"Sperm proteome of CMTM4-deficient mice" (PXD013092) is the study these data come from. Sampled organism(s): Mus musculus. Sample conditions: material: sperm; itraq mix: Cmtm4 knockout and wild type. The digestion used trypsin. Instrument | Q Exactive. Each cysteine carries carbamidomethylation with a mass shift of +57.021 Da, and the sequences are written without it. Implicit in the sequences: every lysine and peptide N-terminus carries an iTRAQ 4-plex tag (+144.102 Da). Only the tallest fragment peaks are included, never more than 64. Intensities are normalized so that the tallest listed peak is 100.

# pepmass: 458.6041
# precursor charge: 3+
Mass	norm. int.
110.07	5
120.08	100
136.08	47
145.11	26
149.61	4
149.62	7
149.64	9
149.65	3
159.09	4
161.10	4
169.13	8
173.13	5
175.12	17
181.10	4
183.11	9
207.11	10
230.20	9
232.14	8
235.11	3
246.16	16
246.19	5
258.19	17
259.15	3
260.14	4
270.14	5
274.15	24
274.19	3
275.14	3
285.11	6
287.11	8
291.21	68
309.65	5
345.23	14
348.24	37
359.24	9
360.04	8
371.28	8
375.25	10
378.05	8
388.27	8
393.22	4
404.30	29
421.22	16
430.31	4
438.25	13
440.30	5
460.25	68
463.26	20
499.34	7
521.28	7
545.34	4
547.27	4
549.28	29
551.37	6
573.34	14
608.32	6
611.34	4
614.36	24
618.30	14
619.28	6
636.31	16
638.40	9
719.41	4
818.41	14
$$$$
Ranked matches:
  SLDIYSFIK, 99%
Modified residues: only the fixed ones; Molecular formula: C60[13C]6H104N12[15N]2O17; Mass error: +4.3 ppm; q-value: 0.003; Protein match: Translation initiation factor eIF2B subunit gamma (Eif2b3, B1AUN2); Residues: 260-268; Organism: Mus musculus; Measured neutral mass: 1372.790 Da; Order taken from the database: none
Assigned peaks: 120.08 immonium F | 136.08 immonium Y | 145.11 tag ion | 207.11 internal SF-CO | 232.14 b1 | 235.11 internal SF | 274.19 y1-NH3 | 291.21 y1 | 345.23 b2 | 404.30 y2 | 460.25 b3 | 545.34 a4 | 551.37 y3 | 573.34 b4 | 638.40 y4